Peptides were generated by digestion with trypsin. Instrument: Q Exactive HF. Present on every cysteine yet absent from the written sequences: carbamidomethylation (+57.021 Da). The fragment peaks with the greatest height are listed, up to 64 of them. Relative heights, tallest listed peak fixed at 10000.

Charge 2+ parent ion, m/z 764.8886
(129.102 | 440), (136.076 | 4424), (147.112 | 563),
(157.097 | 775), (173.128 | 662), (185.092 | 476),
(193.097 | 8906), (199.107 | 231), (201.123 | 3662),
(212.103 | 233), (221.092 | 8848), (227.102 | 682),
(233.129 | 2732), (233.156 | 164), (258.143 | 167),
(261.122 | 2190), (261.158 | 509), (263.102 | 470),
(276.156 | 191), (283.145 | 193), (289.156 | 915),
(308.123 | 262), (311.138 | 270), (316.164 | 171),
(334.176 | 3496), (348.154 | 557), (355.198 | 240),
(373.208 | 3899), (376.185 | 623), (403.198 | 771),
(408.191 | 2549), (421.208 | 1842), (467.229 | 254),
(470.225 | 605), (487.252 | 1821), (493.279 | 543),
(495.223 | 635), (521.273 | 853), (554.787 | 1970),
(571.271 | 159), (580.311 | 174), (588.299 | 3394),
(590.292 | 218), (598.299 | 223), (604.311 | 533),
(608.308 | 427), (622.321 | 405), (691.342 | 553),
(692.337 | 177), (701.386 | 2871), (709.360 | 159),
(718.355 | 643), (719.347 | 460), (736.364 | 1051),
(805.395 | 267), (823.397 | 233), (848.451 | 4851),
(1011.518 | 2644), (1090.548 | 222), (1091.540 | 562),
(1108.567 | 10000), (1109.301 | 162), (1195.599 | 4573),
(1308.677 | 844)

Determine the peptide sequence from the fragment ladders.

The neutral mass calculated from the precursor m/z 764.8886 and charge 2+ is 1527.763 Da.

The y series is read from the C-terminus and starts from water plus a proton (19.018):
y1 147.112: +128.094 = K
y2 276.156: +129.044 = E
y3 373.208: +97.052 = P
y4 487.252: +114.044 = N
y5 588.299: +101.047 = T
y6 701.386: +113.087 = L/I
y7 848.451: +147.065 = F
y8 1011.518: +163.067 = Y
y9 1108.567: +97.049 = P
y10 1195.599: +87.032 = S
y11 1308.677: +113.078 = L/I
Spacing between the final y ion and MH+: 220.09 = a gap that could be G + Y

b ions, from the N-terminus, starting at a proton (1.007):
b2 221.092: +220.085 = a gap that could be G + Y
b3 334.176: +113.084 = L/I
b4 421.208: +87.032 = S

What the steps support is <220.085>LSPYFLTNPEK; they leave the rest open. Each L may be isoleucine.

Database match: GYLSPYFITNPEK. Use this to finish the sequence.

220.085 = GY (calculated 220.085)
The peptide's calculated mass is 1527.761 Da.

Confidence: 99%
Annotated peaks:
y1-H2O	129.102
Y immonium	136.076
y1	147.112
internal SP-CO	157.097
internal LS-CO	173.128
internal SP	185.092
a2	193.097
internal PE-CO	199.107
internal LS	201.123
internal NP	212.103
b2	221.092
internal PE	227.102
internal PY-CO	233.129
y2-H2O	258.143
internal PY	261.122
internal FI	261.158
y2	276.156
internal YF-CO	283.145
internal YF	311.138
b3-H2O	316.164
b3	334.176
internal SPY	348.154
y3-H2O	355.198
y3	373.208
b4-H2O	403.198
internal PYF	408.191
b4	421.208
y4-NH3	470.225
y4	487.252
internal SPYF	495.223
internal PYFI	521.273
y9²⁺	554.787
y5-NH3	571.271
y5	588.299
y10²⁺	598.299
internal PYFIT	622.321
y6	701.386
internal PYFITN	736.364
y7	848.451
y8	1011.518
y9-H2O	1090.548
y9-NH3	1091.540
y9	1108.567
y10	1195.599
y11	1308.677